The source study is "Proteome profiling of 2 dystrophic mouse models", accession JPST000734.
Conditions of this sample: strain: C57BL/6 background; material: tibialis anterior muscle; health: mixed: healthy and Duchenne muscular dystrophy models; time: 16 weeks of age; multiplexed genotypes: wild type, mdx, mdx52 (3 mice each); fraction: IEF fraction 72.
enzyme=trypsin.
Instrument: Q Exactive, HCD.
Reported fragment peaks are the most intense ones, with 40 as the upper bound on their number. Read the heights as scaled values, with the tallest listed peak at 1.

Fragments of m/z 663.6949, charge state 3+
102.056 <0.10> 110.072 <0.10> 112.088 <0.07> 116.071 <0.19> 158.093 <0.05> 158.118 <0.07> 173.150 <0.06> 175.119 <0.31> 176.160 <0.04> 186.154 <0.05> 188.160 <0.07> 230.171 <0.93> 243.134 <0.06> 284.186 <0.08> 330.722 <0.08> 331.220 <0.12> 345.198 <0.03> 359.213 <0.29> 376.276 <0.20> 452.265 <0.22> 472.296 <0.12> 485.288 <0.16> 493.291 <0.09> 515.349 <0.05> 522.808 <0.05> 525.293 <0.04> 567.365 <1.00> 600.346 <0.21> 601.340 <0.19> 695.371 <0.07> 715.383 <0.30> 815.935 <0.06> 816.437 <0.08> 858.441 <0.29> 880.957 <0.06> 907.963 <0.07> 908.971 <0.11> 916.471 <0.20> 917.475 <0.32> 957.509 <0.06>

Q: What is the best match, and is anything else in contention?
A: (tmt)-ELENE(me)VENEQK(tmt)R
Match probability: 90%

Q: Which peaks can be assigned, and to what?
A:
  230.171 cleaved tag
  175.119 y1
  715.383 b4
  858.441 b5
  359.213 b1
  452.265 y5 2+
  601.340 b3
  472.296 b2
  331.220 a1
  102.056 E immonium
  330.722 y3 2+
  816.437 y11 2+ iso1
  112.088 R-NH3 immonium
  957.509 b6
  815.935 y11 2+
  158.093 y1-NH3
  515.349 y2-NH3

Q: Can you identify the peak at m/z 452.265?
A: The peak at m/z 452.265 is assigned to y5 2+, which represents the last 5 residues (NEQKR), charge 2+.

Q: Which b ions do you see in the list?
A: b1, b2, b3, b4, b5 and b6.

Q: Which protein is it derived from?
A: Myosin-4 (Myh4, Q5SX39), residues 1825 to 1836; number of other genes with the same peptide: 1.